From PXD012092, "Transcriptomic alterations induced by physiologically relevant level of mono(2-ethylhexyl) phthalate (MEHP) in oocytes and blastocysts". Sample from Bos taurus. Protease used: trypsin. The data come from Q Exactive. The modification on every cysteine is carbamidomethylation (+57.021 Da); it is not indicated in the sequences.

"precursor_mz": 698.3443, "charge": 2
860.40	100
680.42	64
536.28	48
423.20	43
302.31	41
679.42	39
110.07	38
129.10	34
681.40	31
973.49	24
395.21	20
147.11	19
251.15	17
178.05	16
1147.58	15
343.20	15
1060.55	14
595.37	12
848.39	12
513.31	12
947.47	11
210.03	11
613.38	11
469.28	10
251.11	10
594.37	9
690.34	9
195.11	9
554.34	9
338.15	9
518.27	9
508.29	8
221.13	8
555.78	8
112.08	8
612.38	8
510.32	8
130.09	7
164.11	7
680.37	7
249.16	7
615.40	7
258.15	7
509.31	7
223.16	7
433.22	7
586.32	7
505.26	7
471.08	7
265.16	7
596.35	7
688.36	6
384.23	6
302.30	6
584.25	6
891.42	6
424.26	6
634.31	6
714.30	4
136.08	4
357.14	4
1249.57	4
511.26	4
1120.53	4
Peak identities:
mz,ion
110.07,Imm-H
129.10,y1-H2O
130.09,y1-NH3
147.11,y1
258.15,a3
395.21,a4
423.20,b4
505.26,y4
508.29,a5
518.27,b5-H2O
536.28,b5
555.78,y9²⁺
634.31,y5
714.30,PEETQE internal
860.40,y7
891.42,b8
973.49,y8
1120.53,b10
1249.57,b11
Call: N(deam)GLHLPEETQEK, 0.95
Modified residues: deamidation on N1
Chemical formula: C59H94N16O23
Explained intensity: 42%
Protein: Thimet oligopeptidase (THOP1, Q1JPJ8)
Taxon: Bos taurus
Precursor neutral mass: 1394.674 Da
Stretches of unproven order: N1-L3, P6-E7, T9-Q10